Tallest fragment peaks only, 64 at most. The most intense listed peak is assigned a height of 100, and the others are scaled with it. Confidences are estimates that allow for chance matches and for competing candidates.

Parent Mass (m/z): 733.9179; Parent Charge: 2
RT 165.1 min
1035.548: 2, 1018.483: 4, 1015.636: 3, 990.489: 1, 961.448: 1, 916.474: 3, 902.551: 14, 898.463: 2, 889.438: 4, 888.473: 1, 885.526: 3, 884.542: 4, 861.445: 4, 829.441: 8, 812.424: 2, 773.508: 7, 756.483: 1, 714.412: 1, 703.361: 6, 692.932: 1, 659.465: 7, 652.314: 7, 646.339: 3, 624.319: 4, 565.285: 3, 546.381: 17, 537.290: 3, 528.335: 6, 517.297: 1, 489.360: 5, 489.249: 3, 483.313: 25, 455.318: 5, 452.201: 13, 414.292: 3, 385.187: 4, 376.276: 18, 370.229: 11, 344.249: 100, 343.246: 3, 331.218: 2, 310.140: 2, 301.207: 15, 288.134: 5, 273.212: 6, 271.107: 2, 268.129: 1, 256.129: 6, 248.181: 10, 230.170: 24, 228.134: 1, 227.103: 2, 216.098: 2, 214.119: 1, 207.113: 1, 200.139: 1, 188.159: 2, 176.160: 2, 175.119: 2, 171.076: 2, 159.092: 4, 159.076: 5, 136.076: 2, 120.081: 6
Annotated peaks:
376.28  y1 +K[TMT6plex]
489.36  y2 +L
546.38  y3 +G
659.47  y4 +L
773.51  y5 +N
902.55  y6 +E
1015.64  y7 +L
301.21  b1 +[TMT6plex]-A
452.20  b2 +C[Trioxidation]
565.29  b3 +L
756.48  y5-NH3
884.54  y6-H2O
885.53  y6-NH3
961.45  b7-NH3
273.21  a1
537.29  a3
230.17  intact tag
Suggested sequence: [TMT6plex]-AC[Trioxidation]LENLGLK[TMT6plex] (prob. 90%)
PTMs: a TMT 6/10/11-plex tag on the N-terminus, trioxidation on C2 and a TMT 6/10/11-plex tag on K9
Molecular formula: C57[13C]8H113N13[15N]2O20S
Calculated mass: 1465.8216 Da
Bonds covered: 8 of 8
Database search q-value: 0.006
Source protein: Serpin B5 (SERPINB5, P36952)
Residues: 286-294
Species: Homo sapiens
Order not fixed by the main ion series: none

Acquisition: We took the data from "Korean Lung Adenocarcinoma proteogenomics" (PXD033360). The sample under study is from Homo sapiens. Sample details: material: lung tissue; clinical group: never-smoker lung adenocarcinoma without EGFR or ALK alteration; extract: tryptic peptides, high-pH reversed-phase fraction, global proteome; fraction: 1. Protease for the digest: trypsin. MS/MS on Q Exactive, fragmentation by HCD.